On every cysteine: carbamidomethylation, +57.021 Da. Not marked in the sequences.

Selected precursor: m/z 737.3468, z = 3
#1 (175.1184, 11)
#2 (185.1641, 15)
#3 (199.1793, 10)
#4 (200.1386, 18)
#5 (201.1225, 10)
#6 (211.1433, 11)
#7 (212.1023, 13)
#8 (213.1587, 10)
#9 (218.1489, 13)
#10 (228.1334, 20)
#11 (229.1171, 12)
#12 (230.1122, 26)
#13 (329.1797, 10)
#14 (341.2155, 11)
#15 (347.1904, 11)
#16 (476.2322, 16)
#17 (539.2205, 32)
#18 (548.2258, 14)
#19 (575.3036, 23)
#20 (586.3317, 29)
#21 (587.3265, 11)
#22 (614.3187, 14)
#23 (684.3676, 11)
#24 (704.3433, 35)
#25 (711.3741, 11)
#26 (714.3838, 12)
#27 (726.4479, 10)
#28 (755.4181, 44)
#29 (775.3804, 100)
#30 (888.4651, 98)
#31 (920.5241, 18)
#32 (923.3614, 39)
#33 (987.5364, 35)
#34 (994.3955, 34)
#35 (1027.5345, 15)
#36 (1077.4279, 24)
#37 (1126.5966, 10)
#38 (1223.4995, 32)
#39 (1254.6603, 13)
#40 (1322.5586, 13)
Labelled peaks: -
Proposed peptide: not identified
Observed mass: 2209.019 Da

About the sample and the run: This sample is of Nicotiana benthamiana origin. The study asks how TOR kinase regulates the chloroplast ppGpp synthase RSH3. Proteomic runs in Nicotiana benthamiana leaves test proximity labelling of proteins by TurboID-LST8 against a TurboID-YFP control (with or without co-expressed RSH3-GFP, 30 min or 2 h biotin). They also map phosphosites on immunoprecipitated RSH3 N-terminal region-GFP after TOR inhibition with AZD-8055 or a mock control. The sample: material: leaf; treatment: vehicle (DMSO). Digestion was done with trypsin. Recorded with HCD fragmentation (instrument: Q Exactive).